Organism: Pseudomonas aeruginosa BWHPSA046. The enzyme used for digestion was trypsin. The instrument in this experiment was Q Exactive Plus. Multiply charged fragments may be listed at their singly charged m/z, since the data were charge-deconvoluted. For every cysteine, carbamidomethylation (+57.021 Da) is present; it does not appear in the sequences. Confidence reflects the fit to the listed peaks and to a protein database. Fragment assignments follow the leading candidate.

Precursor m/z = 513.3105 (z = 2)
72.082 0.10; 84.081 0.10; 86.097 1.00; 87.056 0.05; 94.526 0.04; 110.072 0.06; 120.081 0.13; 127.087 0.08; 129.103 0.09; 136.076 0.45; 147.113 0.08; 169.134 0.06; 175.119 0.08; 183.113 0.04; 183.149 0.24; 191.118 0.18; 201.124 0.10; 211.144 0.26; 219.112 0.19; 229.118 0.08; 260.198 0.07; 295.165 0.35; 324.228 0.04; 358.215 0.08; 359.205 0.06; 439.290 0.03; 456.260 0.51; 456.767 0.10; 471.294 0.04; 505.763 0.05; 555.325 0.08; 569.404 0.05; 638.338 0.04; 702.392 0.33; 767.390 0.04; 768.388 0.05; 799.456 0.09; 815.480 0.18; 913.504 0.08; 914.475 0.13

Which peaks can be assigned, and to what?
* 175.119 = y1 +R
* 359.205 = y3 +SP
* 456.260 = y4 +P
* 555.325 = y5 +V
* 702.392 = y6 +F
* 815.480 = y7 +L
* 456.767 = y8 2+ +P
* 211.144 = b2 +LP
* 324.228 = b3 +L
* 471.294 = b4 +F
* 183.149 = a2
* 358.215 = internal PLF
* 72.082 = imm. V
* 86.097 = imm. L/I
* 120.081 = imm. F

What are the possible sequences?
  LPLFVPSPR: very high, 99%